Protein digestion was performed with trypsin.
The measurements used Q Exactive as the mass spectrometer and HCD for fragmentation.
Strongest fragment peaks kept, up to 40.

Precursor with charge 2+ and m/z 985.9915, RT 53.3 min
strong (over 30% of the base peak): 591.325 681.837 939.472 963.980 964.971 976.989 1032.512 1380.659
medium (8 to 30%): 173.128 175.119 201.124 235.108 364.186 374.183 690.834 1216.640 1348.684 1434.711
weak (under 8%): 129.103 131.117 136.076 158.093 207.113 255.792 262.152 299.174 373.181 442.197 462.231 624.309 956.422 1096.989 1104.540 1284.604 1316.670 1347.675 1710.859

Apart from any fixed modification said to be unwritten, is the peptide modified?
No, none.

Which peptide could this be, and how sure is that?
TVYARPGTADAIMSFQSR
Assignment confidence: almost certain

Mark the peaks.
b10 1032.512, y8 939.472, y13 1380.659, b5 591.325, prec-H2O++ 976.989, b2 201.124, b12 1216.640, YA internal 235.108, y13++ 690.834, y1 175.119, a2 173.128, b14 1434.711, b3 364.186, immonium Y 136.076, YA-CO internal 207.113, y2 262.152, b13 1347.675, y5 624.309, y3-NH3 373.181, y1-NH3 158.093, PGTAD internal 442.197

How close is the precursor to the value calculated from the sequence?
+0.2 ppm, based on a calculated m/z of 985.9913.

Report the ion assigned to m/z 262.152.
The peak at m/z 262.152 comes from y2, that is, the last 2 residues (SR), charge 1+.